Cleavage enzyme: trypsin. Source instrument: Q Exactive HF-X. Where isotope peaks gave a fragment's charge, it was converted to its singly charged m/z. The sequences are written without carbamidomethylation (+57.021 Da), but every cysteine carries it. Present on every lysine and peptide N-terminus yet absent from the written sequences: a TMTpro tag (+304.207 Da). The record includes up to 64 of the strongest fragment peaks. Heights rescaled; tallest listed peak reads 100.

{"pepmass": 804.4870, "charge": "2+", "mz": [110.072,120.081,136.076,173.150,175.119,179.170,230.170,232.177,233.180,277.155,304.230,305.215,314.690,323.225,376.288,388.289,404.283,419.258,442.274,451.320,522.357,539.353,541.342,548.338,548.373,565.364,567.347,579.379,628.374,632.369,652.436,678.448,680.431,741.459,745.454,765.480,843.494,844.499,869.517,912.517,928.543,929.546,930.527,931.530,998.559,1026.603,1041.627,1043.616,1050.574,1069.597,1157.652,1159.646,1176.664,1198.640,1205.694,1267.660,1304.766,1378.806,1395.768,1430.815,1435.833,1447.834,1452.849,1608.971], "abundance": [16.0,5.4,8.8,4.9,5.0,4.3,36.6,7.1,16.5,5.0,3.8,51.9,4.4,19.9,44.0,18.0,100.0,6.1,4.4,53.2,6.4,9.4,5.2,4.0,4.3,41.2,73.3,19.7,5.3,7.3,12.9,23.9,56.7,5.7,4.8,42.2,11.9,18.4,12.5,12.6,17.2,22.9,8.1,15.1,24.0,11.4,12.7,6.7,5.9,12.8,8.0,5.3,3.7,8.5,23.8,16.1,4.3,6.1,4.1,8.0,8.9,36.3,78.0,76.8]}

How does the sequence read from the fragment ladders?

The precursor ion (m/z 804.4870, charge 2+) has a neutral mass of 1606.959 Da.

y ions in order from the C-terminus, measured from water plus a proton (19.018):
y1 451.320: +432.302 = K(+304.21)
y2 565.364: +114.044 = N
y3 678.448: +113.084 = L/I
y4 765.480: +87.032 = S
y5 928.543: +163.063 = Y
y6 1041.627: +113.084 = L/I
Subtract the last y ion from the whole peptide (MH+): 566.34 = a gap (could be V + Y, after taking off the terminal +304.21, in either order)

b series, reading in from the N-terminus, initial value a proton (1.007):
b1 404.283: +403.276 = V with the terminal +304.21
b2 567.347: +163.064 = Y
b3 680.431: +113.084 = L/I
b4 843.494: +163.063 = Y
b5 930.527: +87.033 = S
b6 1043.616: +113.089 = L/I
b7 1157.652: +114.036 = N
Subtracting water and the last b ion from MH+: 432.30 = K(+304.21)

Peptide matched to the spectrum: VYIYSLNK, computed mass 1606.958 Da. Caveat: nothing in these steps tells L from I.

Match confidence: confident, 99%
Ions assigned:
y1: 451.32
y2: 565.36
y3: 678.45
y4: 765.48
y5: 928.54
y6: 1041.63
b1: 404.28
b2: 567.35
b3: 680.43
b4: 843.49
b5: 930.53
b6: 1043.62
b7: 1157.65
y2-NH3: 548.34
b5-H2O: 912.52
a1: 376.29
a2: 539.35
a3: 652.44
YI internal: 277.16
immonium Y: 136.08
whole tag: 305.22